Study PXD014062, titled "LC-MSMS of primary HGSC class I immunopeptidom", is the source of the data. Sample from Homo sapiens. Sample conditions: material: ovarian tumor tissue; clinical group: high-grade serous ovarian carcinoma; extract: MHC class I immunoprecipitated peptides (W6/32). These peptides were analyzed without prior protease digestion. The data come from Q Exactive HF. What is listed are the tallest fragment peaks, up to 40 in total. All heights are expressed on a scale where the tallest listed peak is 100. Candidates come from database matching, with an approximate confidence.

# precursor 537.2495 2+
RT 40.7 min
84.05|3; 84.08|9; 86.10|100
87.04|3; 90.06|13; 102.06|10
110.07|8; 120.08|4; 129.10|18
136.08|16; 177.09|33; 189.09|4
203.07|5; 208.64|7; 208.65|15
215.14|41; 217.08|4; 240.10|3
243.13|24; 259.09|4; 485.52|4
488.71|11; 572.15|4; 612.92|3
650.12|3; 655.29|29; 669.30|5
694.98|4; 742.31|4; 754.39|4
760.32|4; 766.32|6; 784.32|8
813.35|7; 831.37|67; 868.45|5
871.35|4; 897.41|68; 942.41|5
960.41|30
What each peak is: 90.06 is y1, 177.09 is y2, 831.37 is y7, 960.41 is y8, 243.13 is b2, 897.41 is b7, 813.35 is y7-18, 942.41 is y8-18, 215.14 is a2, 203.07 is int(DS), 84.05 is imm(E-18), 86.10 is imm(L/I), 102.06 is imm(E), 136.08 is imm(Y)
Peptide matches:
* LEYRGYDSA, confident, 98%
Molecular formula: C47H68N12O17
Calculated monoisotopic mass: 1072.4825 Da
Error: +1.8 ppm
Share of listed intensity explained: 70%
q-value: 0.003
Neutral mass: 1072.484 Da
Order taken from the database: Y3-D7